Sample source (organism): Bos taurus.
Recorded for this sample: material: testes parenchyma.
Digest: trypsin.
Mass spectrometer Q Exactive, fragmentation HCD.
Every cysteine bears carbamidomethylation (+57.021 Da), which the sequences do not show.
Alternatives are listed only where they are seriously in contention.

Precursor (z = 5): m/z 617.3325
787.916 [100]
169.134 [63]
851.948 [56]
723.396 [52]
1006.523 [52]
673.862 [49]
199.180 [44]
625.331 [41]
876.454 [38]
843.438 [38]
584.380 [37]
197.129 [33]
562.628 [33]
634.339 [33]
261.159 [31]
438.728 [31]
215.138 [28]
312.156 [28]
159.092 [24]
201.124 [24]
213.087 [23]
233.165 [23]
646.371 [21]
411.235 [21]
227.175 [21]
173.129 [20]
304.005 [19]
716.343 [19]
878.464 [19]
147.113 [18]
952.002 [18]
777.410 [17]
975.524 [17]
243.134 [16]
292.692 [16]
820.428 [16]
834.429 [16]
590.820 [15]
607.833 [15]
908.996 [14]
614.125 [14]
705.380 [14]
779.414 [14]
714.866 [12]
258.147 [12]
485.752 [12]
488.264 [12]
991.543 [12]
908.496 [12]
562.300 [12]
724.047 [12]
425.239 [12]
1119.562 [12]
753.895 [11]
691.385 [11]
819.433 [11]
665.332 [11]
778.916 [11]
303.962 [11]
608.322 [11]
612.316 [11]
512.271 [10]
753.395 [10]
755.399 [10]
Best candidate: PVDLSKWSGPLSLQEVDERPQHPLQVK
Confidence: very high
Also possible: none close
Mods: none; Molecular formula: C138H220N38O42; Precursor error: +0.4 ppm; Intensity explained: 54%; Bonds covered: 14 of 26; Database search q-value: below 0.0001; Protein match: Phosphatidylethanolamine-binding protein 1 (PEBP1, P13696); Residues: 2-28; Measured neutral mass: 3081.626 Da; Residues the ladder does not order: P1-V2, K6-G9, P10-L11, E18-H22, P23-V26
Fragment assignments: y13^2+ (787.92), a2 (169.13), y14^2+ (851.95), y12^2+ (723.40), y11^2+ (673.86), b12-18^2+ (625.33), y14-17^2+ (843.44), y5 (584.38), b2 (197.13), b12^2+ (634.34), b3 (312.16), imm. W (159.09), int LS (201.12), y10^3+ (411.24), int LS-28 (173.13), y1 (147.11), y16^2+ (952.00), y5^2+ (292.69), b11^2+ (590.82), y10-17^2+ (607.83), y15^2+ isotope (909.00), y13-17^2+ (779.41), b9^2+ (485.75), y15^2+ (908.50), b4 (425.24), b15^2+ (819.43), y13-18^2+ (778.92), b5 (512.27)